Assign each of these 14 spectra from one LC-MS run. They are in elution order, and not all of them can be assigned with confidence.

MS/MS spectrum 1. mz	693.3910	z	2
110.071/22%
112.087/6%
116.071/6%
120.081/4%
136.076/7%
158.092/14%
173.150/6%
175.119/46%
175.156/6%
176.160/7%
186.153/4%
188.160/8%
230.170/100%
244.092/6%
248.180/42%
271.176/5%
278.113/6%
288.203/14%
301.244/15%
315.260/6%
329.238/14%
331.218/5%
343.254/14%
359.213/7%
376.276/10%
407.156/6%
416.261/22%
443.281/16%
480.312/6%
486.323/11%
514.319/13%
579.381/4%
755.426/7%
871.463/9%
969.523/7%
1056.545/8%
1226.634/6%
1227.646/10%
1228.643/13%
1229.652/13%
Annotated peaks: [(112.09, "immonium R-NH3"), (158.09, "y1-NH3"), (175.12, "y1"), (230.17, "whole tag"), (271.18, "y2-NH3"), (288.20, "y2"), (301.24, "a1"), (329.24, "b1"), (416.26, "y3"), (443.28, "b2"), (486.32, "a3"), (514.32, "b3"), (755.43, "b6"), (871.46, "y8"), (969.52, "b8"), (1056.55, "y10")]
Call: (tmt)-VNAPGSVDQLR isolated at M+1 0.99
Calculated mass: 1383.7673 Da
From protein: Nucleobindin-1 (NUCB1, A0A669FA71)
Neutral mass: 1384.767 Da (M+1 peak)

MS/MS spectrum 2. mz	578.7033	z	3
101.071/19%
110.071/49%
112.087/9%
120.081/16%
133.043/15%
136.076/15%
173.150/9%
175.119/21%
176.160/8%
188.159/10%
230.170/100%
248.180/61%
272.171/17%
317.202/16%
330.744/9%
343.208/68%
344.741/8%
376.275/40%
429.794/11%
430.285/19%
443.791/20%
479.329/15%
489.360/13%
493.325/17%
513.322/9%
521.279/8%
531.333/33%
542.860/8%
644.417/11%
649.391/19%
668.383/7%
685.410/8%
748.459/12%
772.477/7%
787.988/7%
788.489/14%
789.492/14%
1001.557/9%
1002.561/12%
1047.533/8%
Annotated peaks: [(133.04, "immonium C(cam)"), (230.17, "whole tag"), (344.74, "b2++"), (376.28, "y1"), (443.79, "b4++"), (489.36, "y2"), (493.33, "b5++"), (542.86, "b6++"), (649.39, "y3"), (748.46, "y4")]
Call: (tmt)-K(tmt)TPTVVC(cam)LK(tmt) isolated at M+1 0.99
Calculated mass: 1732.0889 Da
From protein: Hypoxia up-regulated protein 1 (HYOU1, A0A669BHA9)
Neutral mass: 1733.088 Da (M+1 peak)

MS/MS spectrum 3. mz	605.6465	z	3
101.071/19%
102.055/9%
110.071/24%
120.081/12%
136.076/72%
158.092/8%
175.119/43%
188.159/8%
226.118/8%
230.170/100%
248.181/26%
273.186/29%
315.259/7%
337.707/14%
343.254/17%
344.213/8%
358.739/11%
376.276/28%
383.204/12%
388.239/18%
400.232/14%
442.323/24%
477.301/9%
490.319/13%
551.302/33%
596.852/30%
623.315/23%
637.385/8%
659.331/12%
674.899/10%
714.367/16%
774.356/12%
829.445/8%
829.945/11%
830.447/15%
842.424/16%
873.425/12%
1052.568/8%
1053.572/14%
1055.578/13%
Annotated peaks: [(101.07, "immonium Q"), (136.08, "immonium Y"), (158.09, "y1-NH3"), (175.12, "y1"), (230.17, "whole tag"), (383.20, "y3-NH3"), (388.24, "b2"), (400.23, "y3"), (551.30, "b3"), (659.33, "y5"), (714.37, "b4"), (774.36, "y6"), (842.42, "b5"), (873.43, "y7")]
Call: (tmt)-GTYYQVVDQMPQR isolated at M+1 0.90
Calculated mass: 1812.9032 Da
From protein: Si:dkey-93h22.7 (A0A669DKJ5)
Neutral mass: 1813.918 Da (M+1 peak)

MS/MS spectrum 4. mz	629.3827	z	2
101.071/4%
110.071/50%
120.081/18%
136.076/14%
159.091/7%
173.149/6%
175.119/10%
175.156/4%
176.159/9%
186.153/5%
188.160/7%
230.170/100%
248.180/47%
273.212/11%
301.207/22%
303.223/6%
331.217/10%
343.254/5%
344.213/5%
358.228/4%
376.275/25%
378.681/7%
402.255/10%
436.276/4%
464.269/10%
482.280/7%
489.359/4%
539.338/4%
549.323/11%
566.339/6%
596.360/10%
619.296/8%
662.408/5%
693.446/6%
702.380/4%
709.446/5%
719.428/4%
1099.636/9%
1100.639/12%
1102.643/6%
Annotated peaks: [(120.08, "immonium F"), (136.08, "immonium Y"), (230.17, "whole tag"), (303.22, "a1"), (331.22, "b1"), (376.28, "y1"), (402.26, "b2"), (539.34, "y2"), (549.32, "b3"), (596.36, "y3"), (662.41, "b4"), (709.45, "y4"), (719.43, "b5")]
Call: (tmt)-TAFLGYK(tmt) 0.99
Calculated mass: 1256.7535 Da
Neutral mass: 1256.751 Da
Termini: one end was not made by the enzyme

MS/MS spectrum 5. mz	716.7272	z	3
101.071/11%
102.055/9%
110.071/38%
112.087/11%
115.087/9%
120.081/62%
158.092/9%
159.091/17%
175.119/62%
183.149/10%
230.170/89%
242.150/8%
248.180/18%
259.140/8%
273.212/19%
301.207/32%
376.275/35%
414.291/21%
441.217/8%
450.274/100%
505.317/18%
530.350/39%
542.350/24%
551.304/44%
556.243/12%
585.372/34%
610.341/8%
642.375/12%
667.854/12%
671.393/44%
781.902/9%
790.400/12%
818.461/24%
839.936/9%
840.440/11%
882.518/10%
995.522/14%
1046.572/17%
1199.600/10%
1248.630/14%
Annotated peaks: [(101.07, "immonium Q"), (102.06, "immonium E"), (112.09, "immonium R-NH3"), (120.08, "immonium F"), (158.09, "y1-NH3"), (175.12, "y1"), (230.17, "whole tag"), (242.15, "int LQ"), (259.14, "y2-NH3"), (273.21, "a1"), (301.21, "b1"), (414.29, "b2"), (450.27, "y8++"), (542.35, "b3"), (551.30, "y10++"), (585.37, "y5"), (671.39, "b4"), (781.90, "b12++"), (818.46, "b5"), (882.52, "y8-NH3"), (1046.57, "b7"), (1199.60, "y11-NH3"), (1248.63, "b9")]
Call: (tmt)-ALQEFIDSDGTRPIVTR isolated at M+1 0.99
Calculated mass: 2146.1585 Da
From protein: PDZ and LIM domain protein 3 (PDLIM3, I3JVA7)
Neutral mass: 2147.160 Da (M+1 peak)

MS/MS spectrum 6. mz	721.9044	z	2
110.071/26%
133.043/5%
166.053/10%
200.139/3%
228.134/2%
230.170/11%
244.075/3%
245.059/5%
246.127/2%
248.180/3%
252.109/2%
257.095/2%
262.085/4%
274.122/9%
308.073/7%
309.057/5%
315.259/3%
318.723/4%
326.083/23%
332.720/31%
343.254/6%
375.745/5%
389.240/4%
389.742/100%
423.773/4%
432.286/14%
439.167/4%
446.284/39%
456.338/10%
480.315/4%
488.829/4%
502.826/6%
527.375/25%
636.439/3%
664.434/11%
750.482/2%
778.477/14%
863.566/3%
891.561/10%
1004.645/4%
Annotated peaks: [(110.07, "immonium H"), (133.04, "immonium C(cam)"), (166.05, "y1"), (200.14, "int NL-CO"), (228.13, "int NL"), (230.17, "whole tag"), (246.13, "int LC(cam)-CO"), (252.11, "int HN"), (262.09, "y2-CH4SO"), (274.12, "int LC(cam)"), (308.07, "y2-H2O"), (315.26, "a1"), (326.08, "y2"), (343.25, "b1"), (389.74, "b5++"), (439.17, "y3"), (446.28, "b6++"), (456.34, "b2"), (502.83, "b7++"), (527.38, "b3"), (636.44, "a4"), (664.43, "b4"), (750.48, "a5"), (778.48, "b5"), (863.57, "a6"), (891.56, "b6"), (1004.65, "b7")]
Call: (tmt)-ILAHNLILC(cam)M(ox) 0.80; else (tmt)-ILAHNIILC(cam)M(ox) 0.20
Neutral mass: 1441.794 Da

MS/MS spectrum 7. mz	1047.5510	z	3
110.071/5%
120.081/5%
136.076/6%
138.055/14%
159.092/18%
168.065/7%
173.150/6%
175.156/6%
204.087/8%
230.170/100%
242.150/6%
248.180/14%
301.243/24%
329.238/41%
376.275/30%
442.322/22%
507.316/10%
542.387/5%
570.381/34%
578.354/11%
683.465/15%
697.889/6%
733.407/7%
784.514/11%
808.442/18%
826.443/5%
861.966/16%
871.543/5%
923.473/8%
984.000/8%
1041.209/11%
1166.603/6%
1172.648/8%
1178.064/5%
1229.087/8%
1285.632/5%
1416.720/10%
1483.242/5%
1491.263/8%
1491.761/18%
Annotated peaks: [(159.09, "immonium W"), (230.17, "whole tag"), (242.15, "int LQ"), (301.24, "a1"), (329.24, "b1"), (376.28, "y1"), (442.32, "b2"), (507.32, "y2"), (542.39, "a3"), (570.38, "b3"), (578.35, "y3"), (683.47, "b4"), (697.89, "y8++"), (733.41, "y9++"), (784.51, "b5"), (808.44, "y5"), (826.44, "y10++"), (861.97, "y11++"), (871.54, "b6"), (923.47, "y6"), (984.00, "y13++"), (1041.21, "p-NH3+++"), (1172.65, "b8"), (1178.06, "y16++"), (1416.72, "b10")]
Call: (tmt)-VLQLTSWDEDAWANK(tmt)DTEAMK(tmt) isolated at M+2 0.99
Calculated mass: 3137.6312 Da
From protein: Vinculin (VCL, A0A669ED67)
Neutral mass: 3139.631 Da (M+2 peak)

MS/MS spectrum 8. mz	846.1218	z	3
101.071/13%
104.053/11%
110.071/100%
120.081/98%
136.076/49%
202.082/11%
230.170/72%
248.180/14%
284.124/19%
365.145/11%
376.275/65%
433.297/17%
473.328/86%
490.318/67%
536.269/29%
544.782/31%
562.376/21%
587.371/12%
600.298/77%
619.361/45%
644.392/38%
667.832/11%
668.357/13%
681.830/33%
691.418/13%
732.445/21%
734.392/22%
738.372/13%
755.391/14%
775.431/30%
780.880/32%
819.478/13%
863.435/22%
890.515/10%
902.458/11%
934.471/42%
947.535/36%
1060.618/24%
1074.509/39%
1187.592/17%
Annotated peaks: [(101.07, "immonium Q"), (110.07, "immonium H"), (120.08, "immonium F"), (136.08, "immonium Y"), (230.17, "whole tag"), (376.28, "y1"), (536.27, "b7++"), (562.38, "y3"), (600.30, "b8++"), (619.36, "b3"), (681.83, "b9++"), (691.42, "y4"), (734.39, "b4"), (738.37, "b10++"), (819.48, "y5"), (863.44, "b5"), (890.52, "y6"), (934.47, "b6"), (947.54, "y7"), (1060.62, "y8")]
Call: (tmt)-ELFDEAHQYILGAQESVK(tmt) isolated at M+1 0.99
Calculated mass: 2534.3422 Da
From protein: glutathione transferase (ddt, I3KP17)
Neutral mass: 2535.344 Da (M+1 peak)

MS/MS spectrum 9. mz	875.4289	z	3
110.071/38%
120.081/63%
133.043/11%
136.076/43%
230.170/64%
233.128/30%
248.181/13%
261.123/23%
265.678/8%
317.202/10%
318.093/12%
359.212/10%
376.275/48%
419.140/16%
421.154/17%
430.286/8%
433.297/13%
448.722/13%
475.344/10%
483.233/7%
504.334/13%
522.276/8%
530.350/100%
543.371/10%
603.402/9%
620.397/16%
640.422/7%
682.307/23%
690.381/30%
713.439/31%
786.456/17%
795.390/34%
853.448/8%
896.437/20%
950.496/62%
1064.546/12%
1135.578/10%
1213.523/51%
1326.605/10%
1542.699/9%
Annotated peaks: [(120.08, "immonium F"), (133.04, "immonium C(cam)"), (136.08, "immonium Y"), (230.17, "whole tag"), (233.13, "int PY-CO"), (261.12, "int PY"), (265.68, "y3++"), (318.09, "int SDD"), (359.21, "b1"), (376.28, "y1"), (419.14, "int TSDD"), (421.15, "int PYC(cam)"), (433.30, "y2"), (522.28, "b2"), (530.35, "y3"), (682.31, "b3"), (690.38, "y4"), (795.39, "b4"), (853.45, "y5"), (896.44, "b5"), (950.50, "y6"), (1213.52, "b8"), (1326.61, "b9"), (1542.70, "b11-H2O")]
Call: (tmt)-EYC(cam)ITSDDLFSLPYC(cam)PGK(tmt) isolated at M+1 0.99
Calculated mass: 2622.2752 Da
From protein: thioredoxin-disulfide reductase (NADPH) (TXNRD3, A0A669D6R6)
Neutral mass: 2623.265 Da (M+1 peak)

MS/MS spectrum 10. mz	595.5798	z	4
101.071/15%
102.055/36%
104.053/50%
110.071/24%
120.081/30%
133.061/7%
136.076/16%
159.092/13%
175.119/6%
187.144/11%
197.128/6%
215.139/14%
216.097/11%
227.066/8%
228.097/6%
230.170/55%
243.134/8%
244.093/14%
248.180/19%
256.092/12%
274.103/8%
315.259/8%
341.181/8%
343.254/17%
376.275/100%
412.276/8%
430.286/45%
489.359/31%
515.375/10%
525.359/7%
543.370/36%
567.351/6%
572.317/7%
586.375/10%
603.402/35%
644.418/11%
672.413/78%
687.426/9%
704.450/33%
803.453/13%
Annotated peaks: [(101.07, "immonium Q"), (102.06, "immonium E"), (104.05, "immonium M"), (187.14, "int TL-CO"), (197.13, "int TL-H2O"), (215.14, "int TL"), (216.10, "int TN"), (230.17, "whole tag"), (243.13, "int IE"), (244.09, "int DQ"), (256.09, "int N(deam)GT-H2O"), (274.10, "int N(deam)GT"), (315.26, "a1"), (343.25, "b1"), (376.28, "y1"), (412.28, "b2-H2O"), (430.29, "b2"), (489.36, "y2"), (515.38, "a3"), (525.36, "b3-H2O"), (543.37, "b3"), (586.38, "y3-NH3"), (603.40, "y3"), (644.42, "a4"), (672.41, "b4"), (687.43, "y4-NH3"), (704.45, "y4"), (803.45, "b5")]
Call: (tmt)-ISIEMN(deam)GTLEDQLTNLK(tmt) isolated at M+1 0.70; else (tmt)-ISIEMNGTLEDQLTNLK(tmt) isolated at M+2 0.15
From protein: Actinin alpha 4 (ACTN4, A0A669F440)
Neutral mass: 2378.290 Da (M+1 peak)

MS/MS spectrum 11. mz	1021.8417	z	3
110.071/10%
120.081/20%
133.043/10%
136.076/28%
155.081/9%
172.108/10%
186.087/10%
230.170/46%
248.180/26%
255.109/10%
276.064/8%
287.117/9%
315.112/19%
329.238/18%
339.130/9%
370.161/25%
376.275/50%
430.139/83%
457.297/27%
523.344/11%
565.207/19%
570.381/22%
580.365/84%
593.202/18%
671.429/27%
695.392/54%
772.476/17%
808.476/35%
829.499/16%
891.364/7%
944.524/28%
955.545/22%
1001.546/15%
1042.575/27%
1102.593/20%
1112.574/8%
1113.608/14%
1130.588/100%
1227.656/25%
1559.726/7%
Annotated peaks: [(120.08, "immonium F"), (133.04, "immonium C(cam)"), (136.08, "immonium Y"), (155.08, "int PG"), (186.09, "int NA"), (230.17, "whole tag"), (276.06, "int C(cam)D"), (315.11, "int PGC(cam)"), (329.24, "b1"), (376.28, "y1"), (430.14, "int PGC(cam)D"), (457.30, "b2"), (523.34, "y2"), (570.38, "b3"), (580.37, "y3"), (593.20, "int PGC(cam)DY"), (671.43, "b4"), (695.39, "y4"), (772.48, "b5"), (808.48, "y5"), (829.50, "b6"), (944.52, "b7"), (955.55, "y6"), (1001.55, "b8"), (1042.58, "y7"), (1102.59, "a9"), (1112.57, "b9-H2O"), (1113.61, "y8"), (1130.59, "b9"), (1559.73, "b13")]
Call: (tmt)-VQLTTGN(deam)GEPGC(cam)DYINASFIDGFK(tmt) isolated at M+1 0.90
Calculated mass: 3061.5108 Da
From protein: Receptor-type tyrosine-protein phosphatase C (ptprc, I3JV28)
Neutral mass: 3062.503 Da (M+1 peak)

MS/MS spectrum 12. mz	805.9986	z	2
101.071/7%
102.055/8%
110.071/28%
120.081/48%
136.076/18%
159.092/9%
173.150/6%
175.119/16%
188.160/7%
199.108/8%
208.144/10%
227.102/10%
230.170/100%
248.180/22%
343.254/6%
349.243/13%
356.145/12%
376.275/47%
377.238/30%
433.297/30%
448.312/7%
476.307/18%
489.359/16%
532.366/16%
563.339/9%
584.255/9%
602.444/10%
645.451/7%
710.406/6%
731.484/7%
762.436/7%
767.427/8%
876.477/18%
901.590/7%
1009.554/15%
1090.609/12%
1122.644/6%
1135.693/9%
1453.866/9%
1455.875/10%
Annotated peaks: [(102.06, "immonium E"), (120.08, "immonium F"), (230.17, "whole tag"), (349.24, "a1"), (376.28, "y1"), (377.24, "b1"), (448.31, "a2"), (476.31, "b2"), (489.36, "y2"), (563.34, "b3"), (602.44, "y3"), (710.41, "b4"), (731.48, "y4"), (767.43, "b5"), (901.59, "y6"), (1009.55, "b7"), (1122.64, "b8"), (1135.69, "y8")]
Call: (tmt)-FVSFGLEILK(tmt) 0.99
Calculated mass: 1609.9849 Da
From protein: Transaldolase (TALDO1, A0A669DVG3)
Neutral mass: 1609.983 Da
Termini: one end was not made by the enzyme

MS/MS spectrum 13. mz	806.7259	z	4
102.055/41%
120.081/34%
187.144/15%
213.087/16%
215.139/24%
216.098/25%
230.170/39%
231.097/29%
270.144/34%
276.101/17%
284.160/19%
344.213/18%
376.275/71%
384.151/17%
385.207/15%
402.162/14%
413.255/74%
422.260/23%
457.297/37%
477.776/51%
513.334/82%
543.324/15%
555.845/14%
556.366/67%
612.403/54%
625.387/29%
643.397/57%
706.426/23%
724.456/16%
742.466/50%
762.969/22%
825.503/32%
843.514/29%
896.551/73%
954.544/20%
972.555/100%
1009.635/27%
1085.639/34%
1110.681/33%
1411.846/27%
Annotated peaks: [(102.06, "immonium E"), (187.14, "int TL-CO"), (213.09, "int TE-H2O"), (215.14, "int TL"), (216.10, "int NT"), (230.17, "whole tag"), (231.10, "int TE"), (344.21, "b1"), (376.28, "y1"), (402.16, "int DANT"), (457.30, "b2"), (513.33, "y2"), (555.85, "y8++"), (556.37, "b3"), (612.40, "y3"), (625.39, "b4-H2O"), (643.40, "b4"), (706.43, "y11++"), (724.46, "b5-H2O"), (742.47, "b5"), (762.97, "y12++"), (825.50, "b6-H2O"), (843.51, "b6"), (896.55, "y6"), (954.54, "b7-H2O"), (972.56, "b7"), (1009.64, "y7"), (1085.64, "b8"), (1110.68, "y8"), (1411.85, "y11")]
Call: (tmt)-NIVSVTELVDANTLISTLTIGNIVHK(tmt) isolated at M+1 0.95
Calculated mass: 3221.8641 Da
From protein: Fatty acid-binding protein, liver-type (FABP1, I3KDH3)
Neutral mass: 3222.874 Da (M+1 peak)

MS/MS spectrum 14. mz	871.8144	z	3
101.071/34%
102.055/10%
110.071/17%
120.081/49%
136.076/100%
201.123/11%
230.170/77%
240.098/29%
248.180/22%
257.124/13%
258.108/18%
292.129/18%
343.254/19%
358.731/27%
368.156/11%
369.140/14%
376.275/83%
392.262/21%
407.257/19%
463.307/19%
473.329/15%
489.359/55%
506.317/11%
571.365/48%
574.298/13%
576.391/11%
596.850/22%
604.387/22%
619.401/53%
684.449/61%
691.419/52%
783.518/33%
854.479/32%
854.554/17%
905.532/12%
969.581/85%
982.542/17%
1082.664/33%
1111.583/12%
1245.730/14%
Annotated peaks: [(101.07, "immonium Q"), (102.06, "immonium E"), (136.08, "immonium Y"), (230.17, "whole tag"), (240.10, "int QE-H2O"), (257.12, "int QQ"), (258.11, "int QE"), (292.13, "int YQ"), (343.25, "b1"), (376.28, "y1"), (489.36, "y2"), (571.37, "b3"), (604.39, "y3"), (684.45, "b4"), (691.42, "y4"), (783.52, "b5"), (854.48, "y5"), (854.55, "b6"), (969.58, "b7"), (982.54, "y6"), (1082.66, "b8"), (1111.58, "y7"), (1245.73, "b9")]
Call: (tmt)-LLDIVADLYQQEQYSDLK(tmt) isolated at M+1 0.98
Calculated mass: 2611.4151 Da
From protein: Ankyrin repeat and FYVE domain containing 1 (ANKFY1, I3KLT0)
Neutral mass: 2612.421 Da (M+1 peak)

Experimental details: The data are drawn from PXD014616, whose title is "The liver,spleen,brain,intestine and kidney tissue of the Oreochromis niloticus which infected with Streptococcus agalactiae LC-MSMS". Sample: Oreochromis niloticus niloticus. The sample: fraction: 10. Digestion enzyme: trypsin. Setup: Q Exactive, HCD.